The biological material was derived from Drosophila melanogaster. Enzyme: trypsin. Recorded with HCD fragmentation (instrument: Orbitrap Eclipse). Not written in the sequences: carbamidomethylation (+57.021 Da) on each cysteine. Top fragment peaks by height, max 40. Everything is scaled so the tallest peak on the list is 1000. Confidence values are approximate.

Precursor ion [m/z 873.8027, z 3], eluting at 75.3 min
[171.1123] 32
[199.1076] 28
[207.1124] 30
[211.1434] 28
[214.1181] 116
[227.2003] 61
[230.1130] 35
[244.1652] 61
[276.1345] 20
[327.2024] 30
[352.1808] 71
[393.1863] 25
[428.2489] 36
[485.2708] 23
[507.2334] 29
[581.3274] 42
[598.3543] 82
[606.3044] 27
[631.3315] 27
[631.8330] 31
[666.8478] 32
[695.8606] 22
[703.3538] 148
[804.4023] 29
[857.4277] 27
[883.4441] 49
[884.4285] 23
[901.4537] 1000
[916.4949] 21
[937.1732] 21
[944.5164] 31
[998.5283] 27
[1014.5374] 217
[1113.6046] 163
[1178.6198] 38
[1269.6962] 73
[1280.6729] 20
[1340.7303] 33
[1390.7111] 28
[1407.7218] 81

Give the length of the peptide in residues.
Residues: 25.

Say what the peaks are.
GI internal = 171.11 | PT internal = 199.11 | LP internal = 211.14 | b2+ = 214.12 | TAG internal = 230.11 | FQ internal = 276.13 | b3+ = 327.20 | y6++ = 352.18 | b4+ = 428.25 | b5+ = 485.27 | y4+ = 507.23 | b6-NH3+ = 581.33 | b6+ = 598.35 | y5+ = 606.30 | y6+ = 703.35 | y7+ = 804.40 | y8-H2O+ = 883.44 | y8-NH3+ = 884.43 | y8+ = 901.45 | b9+ = 944.52 | b10-NH3+ = 998.53 | y9+ = 1014.54 | y10+ = 1113.60 | b11+ = 1178.62 | y12+ = 1269.70 | y13+ = 1340.73 | b14+ = 1407.72

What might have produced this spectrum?
VNLTGIFQAAYTAGVVLPTPVATCR
Estimated confidence: very high, 99%
Next best: none close

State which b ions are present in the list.
b2, b3, b4, b5, b6, b9, b11 and b14.

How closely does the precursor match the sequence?
Calculated m/z: 873.8036; error: -1.1 ppm.

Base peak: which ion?
Peak m/z 901.4537 -> y8+: the last 8 residues (PTPVATCR), charge 1+.